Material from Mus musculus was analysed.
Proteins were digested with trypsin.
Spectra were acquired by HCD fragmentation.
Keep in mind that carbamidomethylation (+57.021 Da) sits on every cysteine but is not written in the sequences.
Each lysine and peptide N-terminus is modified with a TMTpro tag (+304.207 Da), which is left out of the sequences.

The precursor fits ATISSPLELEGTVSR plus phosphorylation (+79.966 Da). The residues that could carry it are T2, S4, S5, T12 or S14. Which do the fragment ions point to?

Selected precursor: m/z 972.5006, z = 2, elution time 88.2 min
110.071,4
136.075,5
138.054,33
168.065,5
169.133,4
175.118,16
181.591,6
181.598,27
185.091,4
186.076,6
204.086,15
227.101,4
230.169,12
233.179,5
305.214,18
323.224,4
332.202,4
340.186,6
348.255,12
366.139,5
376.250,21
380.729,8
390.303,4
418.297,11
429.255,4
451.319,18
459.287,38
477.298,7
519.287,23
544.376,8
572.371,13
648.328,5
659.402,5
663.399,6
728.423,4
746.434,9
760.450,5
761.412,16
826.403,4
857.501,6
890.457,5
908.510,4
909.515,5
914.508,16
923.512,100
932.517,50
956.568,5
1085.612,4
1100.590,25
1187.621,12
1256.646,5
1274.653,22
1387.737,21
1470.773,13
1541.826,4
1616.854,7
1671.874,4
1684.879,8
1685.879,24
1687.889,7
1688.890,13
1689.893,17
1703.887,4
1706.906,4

The fragment evidence, y12 at 1274.653 and y13 at 1387.737, agrees with T2 but not with S4. Evidence: y11 at 1187.621, y12 at 1274.653 and y13 at 1387.737. Fits T2. Does not fit S5. T2 accounts for y5 at 519.287, y10 at 1100.590 and y12 at 1274.653, which T12 cannot do. The site is T2: AT[+79.9663]ISSPLELEGTVSR.

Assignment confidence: 98%
Annotation: 923.51 is prec-H3PO4^2+, 459.29 is b2-H3PO4, 1100.59 is y10, 519.29 is y5, 1274.65 is y12, 1387.74 is y13, 376.25 is b1, 305.21 is intact tag, 761.41 is y7, 175.12 is y1, 1470.77 is y14-H3PO4, 572.37 is b3-H3PO4, 1187.62 is y11, 348.26 is a1, 746.43 is b5-H3PO4, 340.19 is PLE internal, 648.33 is y6, 1256.65 is y12-H2O, 659.40 is b4-H3PO4, 956.57 is b7-H3PO4, 890.46 is y8, 185.09 is SP internal, 1085.61 is b8-H3PO4, 826.40 is b5-H2O